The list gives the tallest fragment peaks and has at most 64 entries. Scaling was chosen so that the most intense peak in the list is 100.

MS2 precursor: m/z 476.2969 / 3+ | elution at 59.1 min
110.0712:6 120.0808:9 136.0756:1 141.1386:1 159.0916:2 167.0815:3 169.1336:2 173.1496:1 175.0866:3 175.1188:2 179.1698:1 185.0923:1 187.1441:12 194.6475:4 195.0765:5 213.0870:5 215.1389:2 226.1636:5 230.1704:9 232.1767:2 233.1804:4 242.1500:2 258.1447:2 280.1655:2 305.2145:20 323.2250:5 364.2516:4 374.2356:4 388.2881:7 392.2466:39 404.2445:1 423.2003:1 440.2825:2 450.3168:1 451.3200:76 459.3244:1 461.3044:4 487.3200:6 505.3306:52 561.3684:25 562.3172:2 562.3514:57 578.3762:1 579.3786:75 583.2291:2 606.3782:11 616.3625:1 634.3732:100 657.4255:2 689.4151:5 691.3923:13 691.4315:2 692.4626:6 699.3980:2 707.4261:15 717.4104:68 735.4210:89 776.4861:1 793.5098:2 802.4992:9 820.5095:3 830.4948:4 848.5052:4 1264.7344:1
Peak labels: 451.3200: y1+ +K[+304.2071], 226.1636: y1++, 579.3786: y2+ +Q, 692.4626: y3+ +I, 793.5098: y4+ +T, 392.2466: b1+ +[+304.2071]-S, 505.3306: b2+ +I, 634.3732: b3+ +E, 735.4210: b4+ +T, 848.5052: b5+ +I, 561.3684: y2-H2O+, 562.3514: y2-NH3+, 776.4861: y4-NH3+, 487.3200: b2-H2O+, 616.3625: b3-H2O+, 717.4104: b4-H2O+, 830.4948: b5-H2O+, 364.2516: a1+, 606.3782: a3+, 707.4261: a4+, 820.5095: a5+, 187.1441: TI-CO internal, 215.1389: TI internal, 242.1500: IQ internal, 305.2145: cleaved tag
Best candidate: [+304.2071]-SIETIQK[+304.2071]
Match confidence: very strong
Other contenders: -
Molecular formula: C51[13C]14H113N11[15N]4O19; Calculated monoisotopic mass: 1425.8688 Da; Taxon: Rattus norvegicus; Precursor neutral mass: 1425.869 Da

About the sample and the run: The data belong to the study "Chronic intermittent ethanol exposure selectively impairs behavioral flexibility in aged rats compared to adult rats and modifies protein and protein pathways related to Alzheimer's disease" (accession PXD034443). Organism of origin: Rattus norvegicus. Sample details: material: hippocampus; time: young adult (8 weeks old at start); tmt mix: ethanol gavage and water gavage rats; fraction: 5. Protein digestion was performed with trypsin. Measurements were performed with Q Exactive HF as the instrument.